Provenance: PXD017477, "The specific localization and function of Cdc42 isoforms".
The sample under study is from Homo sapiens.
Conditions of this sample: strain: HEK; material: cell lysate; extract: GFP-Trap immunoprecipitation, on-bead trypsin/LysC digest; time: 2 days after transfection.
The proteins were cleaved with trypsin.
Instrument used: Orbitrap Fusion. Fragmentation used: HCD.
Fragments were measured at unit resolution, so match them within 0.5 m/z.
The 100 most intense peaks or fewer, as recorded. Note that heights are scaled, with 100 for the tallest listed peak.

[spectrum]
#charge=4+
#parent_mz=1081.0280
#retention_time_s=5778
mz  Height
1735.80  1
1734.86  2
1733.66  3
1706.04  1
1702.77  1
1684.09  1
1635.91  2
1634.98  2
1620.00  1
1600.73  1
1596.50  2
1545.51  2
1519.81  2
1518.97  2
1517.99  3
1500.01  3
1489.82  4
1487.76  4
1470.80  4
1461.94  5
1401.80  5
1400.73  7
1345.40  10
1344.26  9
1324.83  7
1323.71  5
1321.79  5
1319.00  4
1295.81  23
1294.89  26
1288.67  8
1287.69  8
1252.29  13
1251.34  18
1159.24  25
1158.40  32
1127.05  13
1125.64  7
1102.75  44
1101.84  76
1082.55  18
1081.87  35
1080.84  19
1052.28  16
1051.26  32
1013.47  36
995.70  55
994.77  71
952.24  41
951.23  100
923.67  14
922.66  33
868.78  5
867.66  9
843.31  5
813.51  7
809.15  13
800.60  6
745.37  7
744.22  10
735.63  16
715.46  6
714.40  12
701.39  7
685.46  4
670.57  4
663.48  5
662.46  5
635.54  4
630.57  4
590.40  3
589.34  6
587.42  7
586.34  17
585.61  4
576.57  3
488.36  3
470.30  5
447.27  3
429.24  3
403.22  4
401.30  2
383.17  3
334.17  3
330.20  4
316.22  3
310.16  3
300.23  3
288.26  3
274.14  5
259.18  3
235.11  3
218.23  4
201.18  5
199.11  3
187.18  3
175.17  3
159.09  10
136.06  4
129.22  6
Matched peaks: y_2 +AK = 218.23; y_5 +NQE = 589.34; y_14 = 1489.82; y_17^2 +PEQ = 922.66; y_18^2 +G = 951.23; y_19^2 +S = 994.77; y_20^2 +L = 1051.26; y_21^2 +T = 1101.84; y_22^2 +L = 1158.40; y_23^2 +W = 1251.34; y_24^2 +S = 1294.89; y_28^2 = 1517.99; b_2 +EE = 259.18; b_12 = 1287.69; b_13 +L = 1400.73; b_14 +S = 1487.76; b_14^2 = 744.22; b_16 +FV = 1733.66; b_16^2 = 867.66; y_2-17 = 201.18; b_15-18^2 or y_15^2 = 809.15; immonium W = 159.09; y_5 iso1 = 590.40; b_12 iso1 = 1288.67; b_13 iso1 = 1401.80
Leading candidate: EETPSNRGESTVLSFVSWLTLSGPEQSSVRGPSTENQEAK [98%]
Modified residues: none; Molecular formula: C183H290N52O69; Matched intensity: 44%; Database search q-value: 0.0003; Source protein: Golgi-specific brefeldin A-resistance guanine nucleotide exchange factor 1 (GBF1, Q92538); Residues: 1066-1105; Measured neutral mass: 4320.083 Da; Order not shown by the fragments: T3-V12, F15-V16, P24-Q26, S27-E35, N36-E38, A39-K40